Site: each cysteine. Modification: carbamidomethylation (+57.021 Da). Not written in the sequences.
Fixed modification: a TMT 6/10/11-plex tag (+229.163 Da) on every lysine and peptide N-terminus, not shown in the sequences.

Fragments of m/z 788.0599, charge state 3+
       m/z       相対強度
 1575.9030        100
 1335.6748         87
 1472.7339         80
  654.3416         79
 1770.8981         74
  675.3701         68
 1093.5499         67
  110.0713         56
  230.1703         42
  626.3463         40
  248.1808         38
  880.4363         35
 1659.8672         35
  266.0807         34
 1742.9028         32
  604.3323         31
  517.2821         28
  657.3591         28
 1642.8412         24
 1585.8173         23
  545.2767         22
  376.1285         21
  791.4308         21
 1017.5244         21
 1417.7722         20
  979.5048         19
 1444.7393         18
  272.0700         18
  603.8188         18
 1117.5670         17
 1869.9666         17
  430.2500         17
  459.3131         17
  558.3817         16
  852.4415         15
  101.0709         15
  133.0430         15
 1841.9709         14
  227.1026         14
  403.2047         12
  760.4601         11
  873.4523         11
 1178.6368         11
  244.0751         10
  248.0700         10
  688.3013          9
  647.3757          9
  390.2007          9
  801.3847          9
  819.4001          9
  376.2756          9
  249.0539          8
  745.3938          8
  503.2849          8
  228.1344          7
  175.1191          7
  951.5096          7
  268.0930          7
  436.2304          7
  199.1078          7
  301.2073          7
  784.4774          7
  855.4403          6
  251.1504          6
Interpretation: AESHPEVNIEHLGQVVQCS 0.99
Formula: C97[13C]4H161N28[15N]O34S; Calculated monoisotopic mass: 2361.1586 Da; Explained intensity: 61%; Backbone bonds with an ion: 15 of 18; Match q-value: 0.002; Termini: one end was not made by the enzyme; Residues whose order the peaks leave open: P5-E6, V16-Q17, C18-S19
What each peak is: 101.0709 = immonium Q, 110.0713 = immonium H, 133.0430 = immonium C(cam), 199.1078 = PE-CO internal, 227.1026 = PE internal, 228.1344 = NI internal, 230.1703 = tag ion, 248.0700 = y2-H2O, 251.1504 = HL internal, 266.0807 = y2, 301.2073 = b1, 376.1285 = y3-H2O, 430.2500 = b2, 436.2304 = HLGQ internal, 517.2821 = b3, 603.8188 = b9++, 626.3463 = a4, 654.3416 = b4, 852.4415 = a6, 880.4363 = b6, 951.5096 = a7, 979.5048 = b7, 1093.5499 = b8, 1335.6748 = b10, 1444.7393 = a11, 1472.7339 = b11, 1585.8173 = b12, 1642.8412 = b13, 1742.9028 = a14, 1770.8981 = b14, 1841.9709 = a15, 1869.9666 = b15

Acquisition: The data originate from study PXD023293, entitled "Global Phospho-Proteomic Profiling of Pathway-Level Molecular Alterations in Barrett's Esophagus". This sample is of Homo sapiens origin. Experimental condition: material: esophageal biopsy; multiplexed: Barrett's esophagus, paired adjacent normal and non-Barrett's control biopsies. Digestion of the proteins employed trypsin. The mass spectrometer was Q Exactive HF-X. Peaks come from MaxQuant's processed lists, in which most multiply charged fragments are given as 1+.